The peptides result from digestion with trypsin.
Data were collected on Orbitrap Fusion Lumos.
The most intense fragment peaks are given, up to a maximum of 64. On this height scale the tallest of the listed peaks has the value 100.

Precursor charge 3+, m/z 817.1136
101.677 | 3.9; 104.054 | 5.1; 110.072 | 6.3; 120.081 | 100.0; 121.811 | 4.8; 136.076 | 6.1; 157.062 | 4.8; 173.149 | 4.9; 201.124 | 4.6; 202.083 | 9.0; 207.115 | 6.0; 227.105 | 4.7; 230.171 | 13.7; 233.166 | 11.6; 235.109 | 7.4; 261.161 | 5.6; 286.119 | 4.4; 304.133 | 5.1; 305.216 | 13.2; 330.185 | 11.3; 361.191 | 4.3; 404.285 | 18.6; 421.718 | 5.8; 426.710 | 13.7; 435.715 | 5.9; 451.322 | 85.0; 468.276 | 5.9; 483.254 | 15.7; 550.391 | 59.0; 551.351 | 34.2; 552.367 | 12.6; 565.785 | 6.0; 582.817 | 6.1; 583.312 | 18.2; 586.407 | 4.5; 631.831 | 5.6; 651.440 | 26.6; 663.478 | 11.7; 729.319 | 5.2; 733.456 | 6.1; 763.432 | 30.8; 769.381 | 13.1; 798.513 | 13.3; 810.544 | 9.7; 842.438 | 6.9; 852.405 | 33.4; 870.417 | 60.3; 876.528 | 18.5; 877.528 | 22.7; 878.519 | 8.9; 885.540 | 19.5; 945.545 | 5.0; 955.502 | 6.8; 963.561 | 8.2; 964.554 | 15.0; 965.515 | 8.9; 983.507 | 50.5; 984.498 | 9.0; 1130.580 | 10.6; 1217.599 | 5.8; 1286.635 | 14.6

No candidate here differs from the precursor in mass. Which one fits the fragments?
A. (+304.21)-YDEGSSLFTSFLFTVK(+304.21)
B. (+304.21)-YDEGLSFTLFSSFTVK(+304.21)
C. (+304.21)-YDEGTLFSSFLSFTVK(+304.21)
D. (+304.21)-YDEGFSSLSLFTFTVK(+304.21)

C = (+304.21)-YDEGTLFSSFLSFTVK(+304.21). Compare the matched b and y ions: 7 for A, 9 for B, 12 for C and 7 for D.

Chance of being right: 99%
Identified fragments: {"120.08": "imm. F", "136.08": "imm. Y", "201.12": "int(LS)", "207.12": "int(FS-CO)", "233.17": "int(LF-CO)", "235.11": "int(FS)", "261.16": "int(LF)", "305.22": "tag ion", "451.32": "y1", "468.28": "b1", "550.39": "y2", "583.31": "b2", "651.44": "y3", "769.38": "b4", "798.51": "y4", "852.41": "b5-H2O", "870.42": "b5", "885.54": "y5", "983.51": "b6", "1130.58": "b7", "1217.60": "b8", "1286.64": "b9-H2O"}